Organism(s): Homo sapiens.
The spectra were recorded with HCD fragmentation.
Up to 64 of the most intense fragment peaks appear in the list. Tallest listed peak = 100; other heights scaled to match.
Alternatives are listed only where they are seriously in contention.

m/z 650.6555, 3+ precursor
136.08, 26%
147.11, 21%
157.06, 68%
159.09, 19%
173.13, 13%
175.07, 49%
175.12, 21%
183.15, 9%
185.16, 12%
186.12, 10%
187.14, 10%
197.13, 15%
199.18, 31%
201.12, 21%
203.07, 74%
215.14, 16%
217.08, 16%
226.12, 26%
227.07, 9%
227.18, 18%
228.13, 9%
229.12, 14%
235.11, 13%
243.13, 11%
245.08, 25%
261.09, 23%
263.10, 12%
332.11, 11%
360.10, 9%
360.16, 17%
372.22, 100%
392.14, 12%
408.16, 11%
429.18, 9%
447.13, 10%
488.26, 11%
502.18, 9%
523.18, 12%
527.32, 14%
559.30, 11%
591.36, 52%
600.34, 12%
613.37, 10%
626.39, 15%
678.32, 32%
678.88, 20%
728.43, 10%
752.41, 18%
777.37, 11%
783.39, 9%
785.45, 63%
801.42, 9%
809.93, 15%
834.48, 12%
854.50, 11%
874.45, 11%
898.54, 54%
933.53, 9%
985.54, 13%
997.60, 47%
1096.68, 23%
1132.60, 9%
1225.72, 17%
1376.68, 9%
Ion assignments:
y1: 147.11
y3: 372.22
y5: 600.34
y6: 728.43
y7: 785.45
y8: 898.54
y9: 997.60
y10: 1096.68
y11: 1225.72
y11(2+): 613.37
y12(2+): 678.88
y13(2+): 752.41
y14(2+): 809.93
y15(2+): 874.45
b2: 203.07
b3: 332.11
b4: 447.13
y14-NH3(2+): 801.42
a2: 175.07
internal GK: 186.12
internal EV-CO: 201.12
internal DE-CO: 217.08
internal PQ: 226.12
internal DE-H2O: 227.07
internal EV: 229.12
internal DF-CO: 235.11
internal DE: 245.08
internal ME: 261.09
internal DF: 263.10
internal DED: 360.10
internal MEV: 360.16
internal EDF: 392.14
internal FME: 408.16
internal EDFM: 523.18
Rank 1: SDEDFMEVVLGKLDPQK
Estimated probability: 99%
Modified residues: none | Molecular formula: C85H136N20O30S | Error: -0.3 ppm | Intensity explained: 61% | Cleavages seen: 13 of 16 | Measured neutral mass: 1948.945 Da | Order not fixed by the main ion series: S1-D2, L13-D14, P15-Q16